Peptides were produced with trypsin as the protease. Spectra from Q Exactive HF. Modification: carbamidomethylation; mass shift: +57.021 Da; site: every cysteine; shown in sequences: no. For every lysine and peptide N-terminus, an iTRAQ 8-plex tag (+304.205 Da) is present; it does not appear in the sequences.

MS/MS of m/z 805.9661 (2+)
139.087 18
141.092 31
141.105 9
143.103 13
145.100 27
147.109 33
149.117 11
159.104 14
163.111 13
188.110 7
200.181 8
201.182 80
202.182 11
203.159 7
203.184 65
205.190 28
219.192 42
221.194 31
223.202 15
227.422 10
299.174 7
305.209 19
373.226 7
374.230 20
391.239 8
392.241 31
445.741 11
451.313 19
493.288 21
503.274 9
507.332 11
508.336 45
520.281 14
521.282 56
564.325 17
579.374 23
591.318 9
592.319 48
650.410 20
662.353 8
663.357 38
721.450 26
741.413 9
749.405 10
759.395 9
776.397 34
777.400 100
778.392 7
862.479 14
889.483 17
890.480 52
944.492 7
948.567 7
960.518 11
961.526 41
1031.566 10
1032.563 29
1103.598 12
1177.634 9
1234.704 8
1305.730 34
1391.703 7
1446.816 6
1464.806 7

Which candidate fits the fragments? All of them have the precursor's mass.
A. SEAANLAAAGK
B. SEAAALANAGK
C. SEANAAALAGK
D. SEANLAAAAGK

Answer: A
Matched b and y ions stand at 15 for A, 10 for B, 9 for C and 12 for D.

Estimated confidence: very high
Marked peaks:
cleaved tag	305.21
b1	392.24
y1	451.31
a2	493.29
b2-H2O	503.27
y2	508.34
b2	521.28
a3	564.33
y3	579.37
b3	592.32
y4	650.41
b4	663.36
y5	721.45
a5	749.41
b5-H2O	759.40
b5	777.40
b6	890.48
b7-NH3	944.49
y7	948.57
b7	961.53
b8	1032.56
b9	1103.60